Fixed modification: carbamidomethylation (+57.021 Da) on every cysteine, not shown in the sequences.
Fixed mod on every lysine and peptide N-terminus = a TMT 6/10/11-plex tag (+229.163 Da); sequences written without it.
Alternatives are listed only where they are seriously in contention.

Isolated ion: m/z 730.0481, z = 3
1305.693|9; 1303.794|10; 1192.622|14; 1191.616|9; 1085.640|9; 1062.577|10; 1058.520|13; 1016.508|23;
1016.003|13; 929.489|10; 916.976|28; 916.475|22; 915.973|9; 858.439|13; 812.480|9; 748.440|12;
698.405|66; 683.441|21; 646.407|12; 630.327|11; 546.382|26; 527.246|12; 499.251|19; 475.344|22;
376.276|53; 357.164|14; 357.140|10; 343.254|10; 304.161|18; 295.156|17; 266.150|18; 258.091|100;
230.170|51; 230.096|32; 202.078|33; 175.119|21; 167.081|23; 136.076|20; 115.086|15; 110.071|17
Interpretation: VGDEVEAEVLTLDREER
Confidence: probable
Mass error: +0.1 ppm
Share of listed intensity explained: 17%
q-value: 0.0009
Observed mass: 2187.122 Da
Order taken from the database: V1-E4, V5-E6, A7-E8, V9-D13, R14-E15
Identified fragments:
1305.693|9 "?"; 1303.794|10 "?"; 1192.622|14 "?"; 1191.616|9 "?"; 1085.640|9 "?"; 1062.577|10 "?"; 1058.520|13 "b8"; 1016.508|23 "?";
1016.003|13 "?"; 929.489|10 "?"; 916.976|28 "?"; 916.475|22 "?"; 915.973|9 "?"; 858.439|13 "b6"; 812.480|9 "?"; 748.440|12 "?";
698.405|66 "?"; 683.441|21 "?"; 646.407|12 "?"; 630.327|11 "b4"; 546.382|26 "?"; 527.246|12 "?"; 499.251|19 "?"; 475.344|22 "?";
376.276|53 "?"; 357.164|14 "?"; 357.140|10 "?"; 343.254|10 "?"; 304.161|18 "y2"; 295.156|17 "y4^2"; 266.150|18 "?"; 258.091|100 "?";
230.170|51 "tag ion"; 230.096|32 "?"; 202.078|33 "?"; 175.119|21 "y1"; 167.081|23 "?"; 136.076|20 "?"; 115.086|15 "?"; 110.071|17 "?"

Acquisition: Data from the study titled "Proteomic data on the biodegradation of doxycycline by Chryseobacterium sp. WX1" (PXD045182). The biological source of the sample is Chryseobacterium sp. P567. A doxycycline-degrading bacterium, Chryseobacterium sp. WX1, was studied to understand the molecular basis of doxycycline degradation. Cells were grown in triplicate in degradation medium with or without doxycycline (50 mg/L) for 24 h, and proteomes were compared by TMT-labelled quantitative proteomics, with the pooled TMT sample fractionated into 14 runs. The sample: strain: WX1; material: cells; time: 24 h; medium: doxycycline degradation medium. The peptides come from proteins digested with trypsin. Fragmentation was carried out by HCD, with Orbitrap Exploris 480 as the instrument.